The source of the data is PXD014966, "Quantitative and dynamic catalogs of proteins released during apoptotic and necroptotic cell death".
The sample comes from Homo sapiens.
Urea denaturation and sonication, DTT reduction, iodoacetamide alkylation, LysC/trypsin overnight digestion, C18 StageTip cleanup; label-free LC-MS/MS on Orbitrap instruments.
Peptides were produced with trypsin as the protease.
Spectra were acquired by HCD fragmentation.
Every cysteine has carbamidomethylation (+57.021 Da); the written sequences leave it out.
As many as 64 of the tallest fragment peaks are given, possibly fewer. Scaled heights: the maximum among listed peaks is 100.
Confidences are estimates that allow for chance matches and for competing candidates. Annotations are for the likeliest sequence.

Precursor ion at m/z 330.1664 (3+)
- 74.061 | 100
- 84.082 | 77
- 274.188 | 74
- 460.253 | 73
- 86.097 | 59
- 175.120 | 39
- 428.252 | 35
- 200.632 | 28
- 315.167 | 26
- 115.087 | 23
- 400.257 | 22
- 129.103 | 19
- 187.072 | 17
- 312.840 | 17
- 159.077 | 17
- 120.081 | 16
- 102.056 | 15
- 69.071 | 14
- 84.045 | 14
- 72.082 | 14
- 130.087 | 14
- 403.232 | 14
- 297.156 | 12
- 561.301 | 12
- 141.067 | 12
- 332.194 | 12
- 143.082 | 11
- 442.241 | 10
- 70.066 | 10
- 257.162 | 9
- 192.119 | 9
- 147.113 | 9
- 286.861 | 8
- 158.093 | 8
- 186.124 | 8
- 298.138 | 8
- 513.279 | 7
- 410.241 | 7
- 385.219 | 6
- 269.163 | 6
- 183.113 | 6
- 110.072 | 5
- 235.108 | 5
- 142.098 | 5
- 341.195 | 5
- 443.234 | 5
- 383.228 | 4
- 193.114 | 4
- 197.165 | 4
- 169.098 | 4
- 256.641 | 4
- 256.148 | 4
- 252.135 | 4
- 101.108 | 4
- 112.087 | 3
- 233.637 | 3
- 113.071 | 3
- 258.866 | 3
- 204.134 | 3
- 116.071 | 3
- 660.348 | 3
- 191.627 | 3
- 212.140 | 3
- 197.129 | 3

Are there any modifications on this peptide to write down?
No, none.

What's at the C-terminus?
It is lysine (K).

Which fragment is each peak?
74.061 [y1++]; 84.082 [imm K-NH3]; 101.108 [imm K]; 110.072 [imm H]; 115.087 [a2+]; 120.081 [imm F]; 129.103 [y1-H2O+]; 130.087 [y1-NH3+]; 143.082 [b2+]; 147.113 [y1+]; 186.124 [a3+]; 204.134 [y2+]; 341.195 [y3+]; 442.241 [y4+]; 513.279 [y5+]; 660.348 [y6+]

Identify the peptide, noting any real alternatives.
AAADFATHGK, 0.99

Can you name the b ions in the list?
b2.